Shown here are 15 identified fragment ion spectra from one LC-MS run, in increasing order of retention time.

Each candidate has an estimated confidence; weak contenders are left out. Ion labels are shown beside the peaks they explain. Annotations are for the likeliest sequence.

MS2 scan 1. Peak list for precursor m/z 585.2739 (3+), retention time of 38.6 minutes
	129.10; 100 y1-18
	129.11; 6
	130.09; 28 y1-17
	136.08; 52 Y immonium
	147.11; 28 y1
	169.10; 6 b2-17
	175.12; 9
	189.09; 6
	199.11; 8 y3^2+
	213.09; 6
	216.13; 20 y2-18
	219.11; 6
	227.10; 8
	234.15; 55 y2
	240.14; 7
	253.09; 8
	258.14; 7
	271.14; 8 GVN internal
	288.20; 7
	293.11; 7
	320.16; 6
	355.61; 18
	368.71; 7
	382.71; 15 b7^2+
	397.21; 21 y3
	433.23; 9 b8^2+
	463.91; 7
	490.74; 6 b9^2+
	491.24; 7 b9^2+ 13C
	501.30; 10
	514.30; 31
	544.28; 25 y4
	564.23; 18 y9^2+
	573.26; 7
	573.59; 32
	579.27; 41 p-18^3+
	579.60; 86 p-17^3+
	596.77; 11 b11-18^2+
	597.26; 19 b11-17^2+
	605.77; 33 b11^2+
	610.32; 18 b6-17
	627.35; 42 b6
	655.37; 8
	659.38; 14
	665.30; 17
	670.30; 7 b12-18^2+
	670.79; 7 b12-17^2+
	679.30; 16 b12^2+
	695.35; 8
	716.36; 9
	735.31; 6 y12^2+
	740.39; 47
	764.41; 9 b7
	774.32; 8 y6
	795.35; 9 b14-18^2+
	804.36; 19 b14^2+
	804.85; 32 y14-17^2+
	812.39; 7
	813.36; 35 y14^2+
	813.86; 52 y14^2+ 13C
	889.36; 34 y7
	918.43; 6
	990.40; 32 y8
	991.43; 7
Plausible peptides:
#1 KGVNLDHTDDDFYSK (prob. 99%)
Measured neutral mass: 1752.800 Da; Residues whose order the peaks leave open: G2-V3, N4-D6

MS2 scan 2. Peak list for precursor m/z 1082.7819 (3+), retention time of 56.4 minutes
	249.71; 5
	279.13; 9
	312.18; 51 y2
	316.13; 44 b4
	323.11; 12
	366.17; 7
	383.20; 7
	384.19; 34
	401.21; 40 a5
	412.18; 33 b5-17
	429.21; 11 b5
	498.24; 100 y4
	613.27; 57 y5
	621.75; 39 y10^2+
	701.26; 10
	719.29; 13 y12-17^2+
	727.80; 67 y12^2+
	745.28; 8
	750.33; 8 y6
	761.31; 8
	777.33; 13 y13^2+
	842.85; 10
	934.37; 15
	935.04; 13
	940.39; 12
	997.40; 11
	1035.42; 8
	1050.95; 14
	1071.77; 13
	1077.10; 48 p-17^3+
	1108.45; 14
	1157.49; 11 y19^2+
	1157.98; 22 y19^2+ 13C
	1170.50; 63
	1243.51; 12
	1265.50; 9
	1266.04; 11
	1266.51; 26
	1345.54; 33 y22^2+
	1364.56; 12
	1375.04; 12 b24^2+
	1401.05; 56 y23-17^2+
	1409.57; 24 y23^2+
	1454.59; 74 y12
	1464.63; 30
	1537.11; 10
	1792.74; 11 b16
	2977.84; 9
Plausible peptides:
#1 SGNGIQC[Carbamidomethyl]TDVDEC[Carbamidomethyl]KEVPDAC[Carbamidomethyl]FNHN[Deamidated]GEHR (prob. 90%)
Measured neutral mass: 3245.324 Da; Residues whose order the peaks leave open: S1-G4, C7-D9, V10-E15, P17-D18, A19-N22, G25-E26, H27-R28

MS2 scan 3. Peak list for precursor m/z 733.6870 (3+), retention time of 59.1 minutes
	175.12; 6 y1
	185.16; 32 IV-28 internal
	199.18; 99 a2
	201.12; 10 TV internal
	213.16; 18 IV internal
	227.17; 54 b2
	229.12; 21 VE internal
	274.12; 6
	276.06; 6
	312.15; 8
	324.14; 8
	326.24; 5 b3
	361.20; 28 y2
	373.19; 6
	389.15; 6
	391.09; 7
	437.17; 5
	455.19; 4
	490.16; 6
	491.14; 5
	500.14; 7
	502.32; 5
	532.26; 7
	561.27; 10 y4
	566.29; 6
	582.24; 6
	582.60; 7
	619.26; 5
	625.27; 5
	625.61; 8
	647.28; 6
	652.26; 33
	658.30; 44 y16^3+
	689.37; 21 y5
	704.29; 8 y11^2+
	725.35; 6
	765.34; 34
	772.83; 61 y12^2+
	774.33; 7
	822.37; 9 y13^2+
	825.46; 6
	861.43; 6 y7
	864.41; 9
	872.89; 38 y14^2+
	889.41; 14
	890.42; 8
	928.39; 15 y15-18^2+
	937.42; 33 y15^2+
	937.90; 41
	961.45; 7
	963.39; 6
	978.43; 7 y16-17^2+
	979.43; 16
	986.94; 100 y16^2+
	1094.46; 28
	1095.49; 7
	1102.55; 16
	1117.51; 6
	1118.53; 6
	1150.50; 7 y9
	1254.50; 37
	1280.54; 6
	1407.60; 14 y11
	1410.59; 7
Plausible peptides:
#1 LIVETVHQEC[Carbamidomethyl]EGDKAEWR (prob. 99%)
Measured neutral mass: 2198.039 Da; Residues whose order the peaks leave open: Q8-E9, C10-E11, G12-D13, A15-E16

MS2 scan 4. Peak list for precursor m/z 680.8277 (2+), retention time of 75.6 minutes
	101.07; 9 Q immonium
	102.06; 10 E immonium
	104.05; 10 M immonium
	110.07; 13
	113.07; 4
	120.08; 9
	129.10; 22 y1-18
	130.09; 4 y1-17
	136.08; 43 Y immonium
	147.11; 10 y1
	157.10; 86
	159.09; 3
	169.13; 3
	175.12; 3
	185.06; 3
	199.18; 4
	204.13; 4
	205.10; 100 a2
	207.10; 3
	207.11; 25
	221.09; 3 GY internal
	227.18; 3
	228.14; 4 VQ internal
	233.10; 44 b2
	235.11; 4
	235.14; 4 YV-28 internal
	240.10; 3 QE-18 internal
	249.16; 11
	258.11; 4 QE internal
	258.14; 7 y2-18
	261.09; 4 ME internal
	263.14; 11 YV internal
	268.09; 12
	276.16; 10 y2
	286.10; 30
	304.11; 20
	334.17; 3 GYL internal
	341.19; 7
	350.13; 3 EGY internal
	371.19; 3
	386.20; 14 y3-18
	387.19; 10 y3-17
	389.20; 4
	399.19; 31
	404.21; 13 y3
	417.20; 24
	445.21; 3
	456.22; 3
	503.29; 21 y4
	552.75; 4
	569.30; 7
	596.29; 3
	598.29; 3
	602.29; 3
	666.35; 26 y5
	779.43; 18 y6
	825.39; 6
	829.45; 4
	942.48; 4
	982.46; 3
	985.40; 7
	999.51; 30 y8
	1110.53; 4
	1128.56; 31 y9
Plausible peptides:
#1 TMEGYLYVQEK (prob. 99%)
Measured neutral mass: 1359.641 Da; Residues whose order the peaks leave open: T1-M2, G4-Y5

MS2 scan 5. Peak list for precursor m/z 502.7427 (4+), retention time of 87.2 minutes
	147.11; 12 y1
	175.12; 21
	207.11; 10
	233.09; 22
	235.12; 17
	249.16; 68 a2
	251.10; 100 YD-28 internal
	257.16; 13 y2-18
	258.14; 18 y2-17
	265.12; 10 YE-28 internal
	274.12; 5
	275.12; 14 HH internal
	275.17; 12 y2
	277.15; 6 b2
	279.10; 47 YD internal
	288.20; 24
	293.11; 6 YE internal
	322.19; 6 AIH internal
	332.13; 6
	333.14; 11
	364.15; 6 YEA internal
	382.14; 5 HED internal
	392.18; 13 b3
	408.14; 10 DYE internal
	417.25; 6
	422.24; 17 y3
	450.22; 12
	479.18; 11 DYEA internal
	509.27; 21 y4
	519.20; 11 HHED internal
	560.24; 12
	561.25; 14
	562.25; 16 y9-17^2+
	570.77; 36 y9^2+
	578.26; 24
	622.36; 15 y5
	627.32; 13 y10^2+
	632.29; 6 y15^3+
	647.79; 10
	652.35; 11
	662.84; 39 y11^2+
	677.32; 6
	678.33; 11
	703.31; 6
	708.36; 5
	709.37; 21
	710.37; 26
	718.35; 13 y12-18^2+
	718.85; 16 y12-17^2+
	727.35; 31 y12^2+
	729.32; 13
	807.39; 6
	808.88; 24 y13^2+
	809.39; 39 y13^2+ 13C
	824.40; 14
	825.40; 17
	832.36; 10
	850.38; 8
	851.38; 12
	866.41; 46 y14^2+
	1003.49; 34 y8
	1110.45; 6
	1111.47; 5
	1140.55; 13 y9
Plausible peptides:
#1 LYDYEAIHHEDLSFQK (prob. 99%)
Measured neutral mass: 2006.942 Da; Residues whose order the peaks leave open: H9-D11

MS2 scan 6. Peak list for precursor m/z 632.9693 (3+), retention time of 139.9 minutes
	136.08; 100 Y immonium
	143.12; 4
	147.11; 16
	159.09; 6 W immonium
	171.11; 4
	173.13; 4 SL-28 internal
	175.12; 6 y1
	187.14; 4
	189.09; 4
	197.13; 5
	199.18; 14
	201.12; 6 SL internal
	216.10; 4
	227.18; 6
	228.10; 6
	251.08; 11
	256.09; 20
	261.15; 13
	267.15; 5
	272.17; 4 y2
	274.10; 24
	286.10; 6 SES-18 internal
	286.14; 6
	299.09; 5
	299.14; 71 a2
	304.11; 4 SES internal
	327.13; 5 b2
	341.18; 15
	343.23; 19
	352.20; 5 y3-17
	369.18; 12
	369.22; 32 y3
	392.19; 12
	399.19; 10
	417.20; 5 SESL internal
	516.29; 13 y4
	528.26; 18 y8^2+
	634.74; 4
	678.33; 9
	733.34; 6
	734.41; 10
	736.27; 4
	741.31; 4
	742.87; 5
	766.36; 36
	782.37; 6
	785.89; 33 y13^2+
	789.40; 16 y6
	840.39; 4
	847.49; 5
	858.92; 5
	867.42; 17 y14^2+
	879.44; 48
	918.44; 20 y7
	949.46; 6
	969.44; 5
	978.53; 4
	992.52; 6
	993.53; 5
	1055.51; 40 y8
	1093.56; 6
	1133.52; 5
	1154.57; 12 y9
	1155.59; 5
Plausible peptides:
#1 YYSESLVHESWFPPR (prob. 99%)
Measured neutral mass: 1895.886 Da; Residues whose order the peaks leave open: S3-L6, S10-W11

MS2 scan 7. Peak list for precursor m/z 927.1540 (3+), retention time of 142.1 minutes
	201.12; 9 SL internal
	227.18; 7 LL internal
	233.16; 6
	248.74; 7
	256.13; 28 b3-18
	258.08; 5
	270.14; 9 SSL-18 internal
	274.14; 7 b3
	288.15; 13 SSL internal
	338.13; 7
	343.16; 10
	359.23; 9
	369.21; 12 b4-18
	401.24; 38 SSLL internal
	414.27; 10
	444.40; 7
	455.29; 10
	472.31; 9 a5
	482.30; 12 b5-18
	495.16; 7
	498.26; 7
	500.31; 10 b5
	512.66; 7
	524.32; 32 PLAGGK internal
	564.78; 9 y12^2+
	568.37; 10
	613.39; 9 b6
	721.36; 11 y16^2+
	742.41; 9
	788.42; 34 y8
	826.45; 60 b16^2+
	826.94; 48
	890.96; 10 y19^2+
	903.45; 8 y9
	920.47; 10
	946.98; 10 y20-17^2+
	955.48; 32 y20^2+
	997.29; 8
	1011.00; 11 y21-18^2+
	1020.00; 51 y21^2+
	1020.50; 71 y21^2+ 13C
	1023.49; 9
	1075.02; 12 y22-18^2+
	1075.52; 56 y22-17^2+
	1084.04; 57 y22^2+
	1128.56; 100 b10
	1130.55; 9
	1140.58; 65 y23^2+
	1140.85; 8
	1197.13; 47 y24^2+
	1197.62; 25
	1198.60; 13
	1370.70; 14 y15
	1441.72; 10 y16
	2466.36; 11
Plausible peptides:
#1 VSSLLLQEEEPLAGGKPGADGGSLEAVR (prob. 90%)
Measured neutral mass: 2778.440 Da; Residues whose order the peaks leave open: V1-S3, P11-L12, G14-K16, P17-A19, G21-R28

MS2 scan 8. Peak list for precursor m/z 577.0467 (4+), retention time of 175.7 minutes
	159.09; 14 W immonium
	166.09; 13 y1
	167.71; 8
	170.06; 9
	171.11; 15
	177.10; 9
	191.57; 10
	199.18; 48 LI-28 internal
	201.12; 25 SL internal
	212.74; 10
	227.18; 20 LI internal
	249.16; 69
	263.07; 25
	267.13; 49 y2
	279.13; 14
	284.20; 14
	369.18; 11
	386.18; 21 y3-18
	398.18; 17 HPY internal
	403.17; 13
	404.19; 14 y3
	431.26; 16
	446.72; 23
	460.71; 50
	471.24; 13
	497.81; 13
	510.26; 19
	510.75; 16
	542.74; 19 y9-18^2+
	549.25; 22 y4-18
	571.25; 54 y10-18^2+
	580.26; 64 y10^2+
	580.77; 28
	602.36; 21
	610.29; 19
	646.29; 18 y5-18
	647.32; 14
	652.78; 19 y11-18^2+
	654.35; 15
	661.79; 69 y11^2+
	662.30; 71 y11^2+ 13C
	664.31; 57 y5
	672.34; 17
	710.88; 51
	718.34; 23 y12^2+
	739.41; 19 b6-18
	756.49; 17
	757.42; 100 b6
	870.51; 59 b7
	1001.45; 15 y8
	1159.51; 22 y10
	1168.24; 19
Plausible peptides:
#1 LKEWSLILYGTAEHPYHTF (prob. 99%)
Measured neutral mass: 2304.158 Da; Residues whose order the peaks leave open: L1-L6, G10-T11, A12-H14, P15-Y16

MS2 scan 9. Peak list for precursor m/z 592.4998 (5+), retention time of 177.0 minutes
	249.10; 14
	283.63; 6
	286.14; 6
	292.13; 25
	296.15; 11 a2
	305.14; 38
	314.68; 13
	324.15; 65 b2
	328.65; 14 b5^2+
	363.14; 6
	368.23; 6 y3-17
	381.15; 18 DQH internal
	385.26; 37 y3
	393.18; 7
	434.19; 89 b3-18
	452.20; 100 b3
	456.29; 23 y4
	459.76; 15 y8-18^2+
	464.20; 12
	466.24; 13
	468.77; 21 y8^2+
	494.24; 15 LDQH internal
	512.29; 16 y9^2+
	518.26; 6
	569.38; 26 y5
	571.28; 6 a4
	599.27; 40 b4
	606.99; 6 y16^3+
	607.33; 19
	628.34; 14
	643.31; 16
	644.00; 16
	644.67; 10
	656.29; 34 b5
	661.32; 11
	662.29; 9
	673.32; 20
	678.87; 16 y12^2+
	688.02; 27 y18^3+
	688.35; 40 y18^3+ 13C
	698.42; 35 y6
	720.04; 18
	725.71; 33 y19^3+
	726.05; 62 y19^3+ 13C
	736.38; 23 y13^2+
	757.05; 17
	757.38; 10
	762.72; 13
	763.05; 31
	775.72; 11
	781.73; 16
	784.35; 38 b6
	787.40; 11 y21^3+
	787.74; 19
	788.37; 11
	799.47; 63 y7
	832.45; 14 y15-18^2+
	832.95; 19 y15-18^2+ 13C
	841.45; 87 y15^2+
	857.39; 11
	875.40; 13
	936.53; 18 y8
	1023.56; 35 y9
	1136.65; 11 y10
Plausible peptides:
#1 HWQFGQLDQHPIDGYLSHTELAPLR (prob. 99%)
Measured neutral mass: 2957.463 Da; Residues whose order the peaks leave open: H1-W2, D8-Q9, P11-I12, G14-Y15, P23-R25

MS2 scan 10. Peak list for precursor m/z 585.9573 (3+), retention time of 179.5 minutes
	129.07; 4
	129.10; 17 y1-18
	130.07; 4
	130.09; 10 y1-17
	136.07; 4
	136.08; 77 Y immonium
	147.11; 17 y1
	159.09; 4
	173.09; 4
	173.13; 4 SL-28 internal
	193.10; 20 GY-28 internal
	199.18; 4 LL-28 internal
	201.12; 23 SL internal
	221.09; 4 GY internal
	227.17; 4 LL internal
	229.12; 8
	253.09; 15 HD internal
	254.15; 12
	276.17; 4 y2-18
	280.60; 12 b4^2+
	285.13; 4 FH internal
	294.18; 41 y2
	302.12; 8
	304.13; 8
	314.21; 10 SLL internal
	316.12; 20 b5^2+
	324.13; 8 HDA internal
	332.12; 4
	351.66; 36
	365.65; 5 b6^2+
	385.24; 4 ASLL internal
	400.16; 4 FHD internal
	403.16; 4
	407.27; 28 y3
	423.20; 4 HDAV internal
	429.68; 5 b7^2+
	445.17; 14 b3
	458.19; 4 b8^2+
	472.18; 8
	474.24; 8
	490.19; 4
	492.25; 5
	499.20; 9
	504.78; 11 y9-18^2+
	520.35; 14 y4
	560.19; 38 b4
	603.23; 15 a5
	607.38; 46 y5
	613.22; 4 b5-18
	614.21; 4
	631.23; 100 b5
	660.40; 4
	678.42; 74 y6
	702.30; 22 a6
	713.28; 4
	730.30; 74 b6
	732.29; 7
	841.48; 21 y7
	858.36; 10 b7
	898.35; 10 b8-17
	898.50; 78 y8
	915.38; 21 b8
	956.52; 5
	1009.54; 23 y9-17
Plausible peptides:
#1 C[Carbamidomethyl]FHDAVQGYASLLFK (prob. 99%)
Measured neutral mass: 1754.850 Da; Residues whose order the peaks leave open: C1-H3

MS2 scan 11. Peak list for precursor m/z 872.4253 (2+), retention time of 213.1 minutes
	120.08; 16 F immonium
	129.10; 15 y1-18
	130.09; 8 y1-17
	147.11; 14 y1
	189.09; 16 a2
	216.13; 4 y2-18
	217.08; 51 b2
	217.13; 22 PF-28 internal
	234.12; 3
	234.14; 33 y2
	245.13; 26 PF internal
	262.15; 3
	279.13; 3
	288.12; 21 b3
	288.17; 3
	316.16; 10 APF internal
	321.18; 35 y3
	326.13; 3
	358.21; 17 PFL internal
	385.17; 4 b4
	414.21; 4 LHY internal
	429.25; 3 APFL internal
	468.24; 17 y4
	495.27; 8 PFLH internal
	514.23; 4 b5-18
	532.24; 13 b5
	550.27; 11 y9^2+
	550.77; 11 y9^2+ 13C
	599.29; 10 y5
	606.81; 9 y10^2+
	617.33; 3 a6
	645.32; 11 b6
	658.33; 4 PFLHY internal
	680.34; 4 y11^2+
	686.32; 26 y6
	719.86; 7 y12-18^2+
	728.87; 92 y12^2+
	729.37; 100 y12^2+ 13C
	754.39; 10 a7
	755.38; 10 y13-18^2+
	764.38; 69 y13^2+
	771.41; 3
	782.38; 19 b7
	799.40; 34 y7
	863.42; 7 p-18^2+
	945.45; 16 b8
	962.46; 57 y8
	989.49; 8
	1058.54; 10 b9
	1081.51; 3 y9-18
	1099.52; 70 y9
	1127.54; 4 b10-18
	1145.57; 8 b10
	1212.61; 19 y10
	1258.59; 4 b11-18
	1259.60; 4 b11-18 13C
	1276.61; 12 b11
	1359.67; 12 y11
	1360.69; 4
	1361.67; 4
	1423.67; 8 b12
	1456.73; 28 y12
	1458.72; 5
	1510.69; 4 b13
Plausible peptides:
#1 SEAPFLHYLSMFSSK (prob. 99%)
Measured neutral mass: 1742.836 Da; Residues whose order the peaks leave open: S1-E2

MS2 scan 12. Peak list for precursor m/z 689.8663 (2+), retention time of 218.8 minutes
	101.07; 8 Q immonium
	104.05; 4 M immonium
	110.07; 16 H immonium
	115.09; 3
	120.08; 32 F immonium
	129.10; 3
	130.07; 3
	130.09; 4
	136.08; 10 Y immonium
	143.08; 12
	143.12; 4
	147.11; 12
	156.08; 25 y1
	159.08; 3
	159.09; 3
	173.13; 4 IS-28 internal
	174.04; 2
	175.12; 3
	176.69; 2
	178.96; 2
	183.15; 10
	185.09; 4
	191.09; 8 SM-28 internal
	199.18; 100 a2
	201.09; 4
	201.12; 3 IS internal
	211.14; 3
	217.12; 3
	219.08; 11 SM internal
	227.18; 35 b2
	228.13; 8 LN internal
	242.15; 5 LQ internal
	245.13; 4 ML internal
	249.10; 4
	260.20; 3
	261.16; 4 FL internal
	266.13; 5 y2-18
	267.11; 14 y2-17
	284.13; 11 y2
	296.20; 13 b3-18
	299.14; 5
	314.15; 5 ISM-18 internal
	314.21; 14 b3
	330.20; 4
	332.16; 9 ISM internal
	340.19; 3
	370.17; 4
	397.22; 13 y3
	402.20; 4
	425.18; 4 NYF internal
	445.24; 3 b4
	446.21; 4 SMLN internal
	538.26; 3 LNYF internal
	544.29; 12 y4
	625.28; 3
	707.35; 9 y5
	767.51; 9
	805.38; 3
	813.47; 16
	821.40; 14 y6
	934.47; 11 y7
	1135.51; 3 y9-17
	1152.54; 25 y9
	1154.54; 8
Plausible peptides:
#1 IISMLNYFLQH (prob. 99%)
Measured neutral mass: 1377.718 Da; Residues whose order the peaks leave open: none

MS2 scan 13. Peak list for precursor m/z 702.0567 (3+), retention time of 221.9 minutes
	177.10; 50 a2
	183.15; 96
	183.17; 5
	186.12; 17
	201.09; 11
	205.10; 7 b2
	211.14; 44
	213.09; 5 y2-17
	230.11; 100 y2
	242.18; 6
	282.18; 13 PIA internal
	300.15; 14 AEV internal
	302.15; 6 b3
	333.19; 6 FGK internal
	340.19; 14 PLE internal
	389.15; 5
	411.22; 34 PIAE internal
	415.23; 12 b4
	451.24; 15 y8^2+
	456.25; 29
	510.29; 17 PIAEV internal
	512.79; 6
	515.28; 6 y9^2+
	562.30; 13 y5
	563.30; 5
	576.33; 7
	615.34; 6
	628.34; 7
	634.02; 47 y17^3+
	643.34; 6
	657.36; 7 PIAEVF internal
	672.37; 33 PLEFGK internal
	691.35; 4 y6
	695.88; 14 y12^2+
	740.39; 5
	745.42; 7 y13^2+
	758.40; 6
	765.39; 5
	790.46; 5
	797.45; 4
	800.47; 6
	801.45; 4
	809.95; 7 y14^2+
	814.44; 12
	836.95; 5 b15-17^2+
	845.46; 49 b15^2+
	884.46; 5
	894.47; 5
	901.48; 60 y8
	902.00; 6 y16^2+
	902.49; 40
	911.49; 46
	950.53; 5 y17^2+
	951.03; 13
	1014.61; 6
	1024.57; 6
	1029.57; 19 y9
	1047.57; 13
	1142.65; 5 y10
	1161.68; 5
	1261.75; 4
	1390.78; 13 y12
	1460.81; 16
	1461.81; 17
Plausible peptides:
#1 GFPIAEVFTLKPLEFGKPN (prob. 99%)
Measured neutral mass: 2103.148 Da; Residues whose order the peaks leave open: G1-F2, F8-T9, P12-L13, G16-K17, P18-N19

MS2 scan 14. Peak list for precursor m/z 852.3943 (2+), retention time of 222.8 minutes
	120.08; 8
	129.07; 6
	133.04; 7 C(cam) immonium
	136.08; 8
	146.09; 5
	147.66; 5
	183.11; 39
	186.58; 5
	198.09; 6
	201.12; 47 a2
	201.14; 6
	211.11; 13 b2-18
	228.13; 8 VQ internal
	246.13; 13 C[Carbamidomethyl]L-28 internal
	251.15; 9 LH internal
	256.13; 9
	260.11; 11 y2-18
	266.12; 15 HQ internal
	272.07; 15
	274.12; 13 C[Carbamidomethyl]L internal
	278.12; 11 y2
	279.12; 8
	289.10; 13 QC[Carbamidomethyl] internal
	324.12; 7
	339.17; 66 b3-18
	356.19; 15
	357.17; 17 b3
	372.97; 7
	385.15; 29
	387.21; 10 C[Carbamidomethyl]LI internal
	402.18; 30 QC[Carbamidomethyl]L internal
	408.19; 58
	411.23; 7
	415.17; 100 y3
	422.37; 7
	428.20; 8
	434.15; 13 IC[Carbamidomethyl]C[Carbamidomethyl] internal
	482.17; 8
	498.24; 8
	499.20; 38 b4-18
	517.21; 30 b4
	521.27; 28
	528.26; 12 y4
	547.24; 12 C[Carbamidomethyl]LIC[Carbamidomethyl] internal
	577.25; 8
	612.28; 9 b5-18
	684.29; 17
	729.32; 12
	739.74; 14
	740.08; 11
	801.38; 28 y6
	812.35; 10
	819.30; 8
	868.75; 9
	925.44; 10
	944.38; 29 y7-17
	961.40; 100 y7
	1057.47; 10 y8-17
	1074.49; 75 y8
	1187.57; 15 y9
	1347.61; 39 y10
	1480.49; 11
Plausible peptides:
#1 EVQC[Carbamidomethyl]LIC[Carbamidomethyl]C[Carbamidomethyl]LLHQM (prob. 99%)
Measured neutral mass: 1702.774 Da; Residues whose order the peaks leave open: E1-Q3, C8-L9, Q12-M13

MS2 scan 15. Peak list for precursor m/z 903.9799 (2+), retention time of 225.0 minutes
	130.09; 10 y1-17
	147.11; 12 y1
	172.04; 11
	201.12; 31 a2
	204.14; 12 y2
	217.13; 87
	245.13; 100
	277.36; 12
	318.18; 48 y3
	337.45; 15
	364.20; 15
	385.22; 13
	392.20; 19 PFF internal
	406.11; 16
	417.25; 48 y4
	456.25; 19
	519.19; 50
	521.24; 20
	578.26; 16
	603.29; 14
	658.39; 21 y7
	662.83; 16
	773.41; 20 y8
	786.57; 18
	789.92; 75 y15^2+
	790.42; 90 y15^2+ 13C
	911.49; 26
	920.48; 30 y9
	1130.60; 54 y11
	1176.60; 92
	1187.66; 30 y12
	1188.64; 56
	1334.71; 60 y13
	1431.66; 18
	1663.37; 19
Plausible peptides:
#1 EVPFFGPLFDGAIVNGK (prob. 99%)
Measured neutral mass: 1805.945 Da; Residues whose order the peaks leave open: E1-V2, P3-F4, P7-L8, G11-I13

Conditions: The origin of the sample is Homo sapiens. The sample: material: peripheral blood mononuclear cell nuclear extract; treatment: none (nuclear proteome); extract: nuclear extract, FASP digest; method: label-free, SAX fractionation; fraction: SAX pH 4. Fragment ions were generated by HCD.